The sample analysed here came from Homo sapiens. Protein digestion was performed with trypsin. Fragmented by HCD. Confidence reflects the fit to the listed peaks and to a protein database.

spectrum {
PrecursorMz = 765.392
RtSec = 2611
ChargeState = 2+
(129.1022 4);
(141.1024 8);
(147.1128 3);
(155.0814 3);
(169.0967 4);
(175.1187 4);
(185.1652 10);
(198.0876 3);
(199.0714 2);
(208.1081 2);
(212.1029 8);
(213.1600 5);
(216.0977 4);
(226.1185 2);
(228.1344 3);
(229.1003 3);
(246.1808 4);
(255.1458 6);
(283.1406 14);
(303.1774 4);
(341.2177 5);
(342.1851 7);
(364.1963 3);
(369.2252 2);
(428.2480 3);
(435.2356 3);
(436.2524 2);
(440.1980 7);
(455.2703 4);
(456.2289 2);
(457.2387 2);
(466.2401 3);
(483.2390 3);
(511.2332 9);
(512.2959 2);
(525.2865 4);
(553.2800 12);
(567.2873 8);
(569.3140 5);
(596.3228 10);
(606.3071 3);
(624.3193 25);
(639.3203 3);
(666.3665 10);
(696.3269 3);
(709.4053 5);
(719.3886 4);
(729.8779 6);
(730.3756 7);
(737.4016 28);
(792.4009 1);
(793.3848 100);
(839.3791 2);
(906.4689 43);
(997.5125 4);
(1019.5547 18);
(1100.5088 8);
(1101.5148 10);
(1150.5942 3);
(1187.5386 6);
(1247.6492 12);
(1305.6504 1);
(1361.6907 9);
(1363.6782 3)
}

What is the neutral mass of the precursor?
It comes to 1528.769 Da, via (m/z − 1.00728) × 2.

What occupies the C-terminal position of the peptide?
Residue: arginine (R).

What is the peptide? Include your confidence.
APGGPMLLPQ[Deamidated]TYGAR - 99%

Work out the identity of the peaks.
793.38 y7; 906.47 y8; 737.40 b8; 624.32 b7; 1019.55 y9; 283.14 b4; 1247.65 y11; 553.28 internal PGGPML; 596.32 a7; 1361.69 y13; 511.23 b6; 567.29 y5; 141.10 a2; 212.10 internal PGG; 342.19 internal PML; 440.20 internal PGGPM; 730.38 y14^2 isotope; 729.88 y14^2; 255.15 a4; 709.41 a8; 719.39 b8-H2O; 169.10 b2; 455.27 internal PMLL; 175.12 y1; 303.18 y3; 466.24 y4; 155.08 internal PG; 229.10 internal PM; 1150.59 y10; 483.24 a6; 606.31 b7-H2O; 696.33 y6; 226.12 b3; 208.11 b3-H2O